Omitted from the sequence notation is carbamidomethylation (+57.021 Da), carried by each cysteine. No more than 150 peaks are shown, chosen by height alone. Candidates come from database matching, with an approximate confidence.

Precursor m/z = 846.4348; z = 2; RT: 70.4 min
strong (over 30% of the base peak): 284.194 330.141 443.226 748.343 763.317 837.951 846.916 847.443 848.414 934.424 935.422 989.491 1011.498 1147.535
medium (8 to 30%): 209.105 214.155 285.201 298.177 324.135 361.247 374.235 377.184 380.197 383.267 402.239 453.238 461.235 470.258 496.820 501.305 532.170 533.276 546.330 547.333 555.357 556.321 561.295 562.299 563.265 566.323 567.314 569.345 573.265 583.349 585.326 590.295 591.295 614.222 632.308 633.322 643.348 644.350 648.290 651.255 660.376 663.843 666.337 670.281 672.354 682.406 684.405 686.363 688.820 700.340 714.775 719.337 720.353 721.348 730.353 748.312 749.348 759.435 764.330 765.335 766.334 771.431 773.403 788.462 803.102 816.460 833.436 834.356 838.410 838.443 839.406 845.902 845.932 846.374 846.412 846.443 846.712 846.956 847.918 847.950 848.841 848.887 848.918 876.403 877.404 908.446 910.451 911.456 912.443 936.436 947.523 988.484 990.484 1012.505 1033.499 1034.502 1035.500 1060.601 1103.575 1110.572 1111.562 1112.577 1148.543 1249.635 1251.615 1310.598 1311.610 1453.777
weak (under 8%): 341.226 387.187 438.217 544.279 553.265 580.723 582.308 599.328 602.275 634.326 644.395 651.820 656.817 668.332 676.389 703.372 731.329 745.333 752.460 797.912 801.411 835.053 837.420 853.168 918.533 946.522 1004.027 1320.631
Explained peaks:
648.290	y6+
763.317	y7+ +D
876.403	y8+ +I
989.491	y9+ +L
1249.635	y11+ +FL
330.141	b3+ +NSQ
443.226	b4+ +L
590.295	b5+ +F
703.372	b6+ +L
816.460	b7+ +L
573.265	b5-NH3+
686.363	b6-NH3+
562.299	a5+
788.462	a7+
837.420	precursor-H2O++
591.295	b5+ iso1
877.404	y8+ iso1
Peptide: NSQLFLLIDSNQDGK
Probability: 0.99
Close rivals: -
Chemical formula: C73H118N20O26; Calculated monoisotopic mass: 1690.8526 Da; Mass error: +1.4 ppm; Matched intensity: 16%; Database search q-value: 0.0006; Precursor neutral mass: 1690.855 Da
Likely co-fragmented peptide: GLIVYNVWDTAGQEK (2+), giving b3+ 284.194, b4+ 383.267, y4+ 461.235, b5+ 546.330, y6+ 633.322, y7+ 748.343, b7+ 759.435, y8+ 934.424, y9+ 1033.499, y10+ 1147.535, y11+ 1310.598

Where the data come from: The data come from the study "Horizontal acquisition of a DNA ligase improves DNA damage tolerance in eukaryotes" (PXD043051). The origin of the sample is Adineta vaga. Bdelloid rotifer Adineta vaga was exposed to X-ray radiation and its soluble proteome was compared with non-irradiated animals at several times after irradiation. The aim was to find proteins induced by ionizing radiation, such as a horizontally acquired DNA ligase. Sample details: material: whole animal soluble protein extract. The enzyme used for digestion was trypsin. Which instrument? timsTOF Pro.